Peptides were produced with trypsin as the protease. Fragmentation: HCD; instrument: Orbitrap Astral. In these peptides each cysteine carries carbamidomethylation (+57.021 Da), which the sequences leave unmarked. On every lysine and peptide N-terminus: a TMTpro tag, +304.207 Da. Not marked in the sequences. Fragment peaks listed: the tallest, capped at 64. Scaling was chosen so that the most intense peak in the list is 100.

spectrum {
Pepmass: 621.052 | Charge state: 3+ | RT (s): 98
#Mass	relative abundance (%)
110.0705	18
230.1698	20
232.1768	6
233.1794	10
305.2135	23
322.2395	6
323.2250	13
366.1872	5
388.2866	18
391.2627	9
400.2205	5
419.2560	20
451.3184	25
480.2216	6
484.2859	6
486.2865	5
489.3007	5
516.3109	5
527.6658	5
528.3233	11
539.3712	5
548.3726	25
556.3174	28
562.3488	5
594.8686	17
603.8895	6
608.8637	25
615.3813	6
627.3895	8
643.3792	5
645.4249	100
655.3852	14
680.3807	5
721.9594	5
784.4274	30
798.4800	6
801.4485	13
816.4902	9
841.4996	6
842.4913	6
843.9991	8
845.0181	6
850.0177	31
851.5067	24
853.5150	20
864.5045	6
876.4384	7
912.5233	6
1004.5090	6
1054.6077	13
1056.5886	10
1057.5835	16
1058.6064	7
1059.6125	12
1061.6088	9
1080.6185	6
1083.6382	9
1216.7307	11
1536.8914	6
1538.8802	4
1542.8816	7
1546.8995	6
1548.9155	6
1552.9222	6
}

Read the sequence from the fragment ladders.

Taking the precursor at m/z 621.052 with its charge of 3+, we get a neutral mass of 1860.134 Da.

y ions, from the C-terminus, starting at water plus a proton (19.018):
y1 451.3184: +432.3006 = K(+304.21)
y2 548.3726: +97.0542 = P
y3 645.4249: +97.0523 = P
Gap between the last y ion and the whole peptide (MH+): 1215.72 = a gap of unknown composition

Here is the b series, read from the N-terminus and starting from a proton (1.007):
b1 419.2560: +418.2487 = N with the terminal +304.21
b2 556.3174: +137.0614 = H
b3 655.3852: +99.0678 = V
b4 784.4274: +129.0422 = E
b5 1216.7307: +432.3033 = K(+304.21)
What is left from the last b ion to MH+ less water: 626.40 = a gap of unknown composition

The peptide assignment is NHVEKPPK, for which the calculated mass is 1860.140 Da.

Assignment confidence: confident
Matched peaks:
110.0705 Imm-H
305.2135 whole tag
391.2627 a1
419.2560 b1
451.3184 y1
528.3233 a2
539.3712 y4^2
548.3726 y2
556.3174 b2
562.3488 int. EK
603.8895 y5^2
608.8637 b5^2
615.3813 prec-NH3^3
627.3895 a3
645.4249 y3
655.3852 b3
721.9594 y7^2
784.4274 b4
798.4800 int. HVEK
1216.7307 b5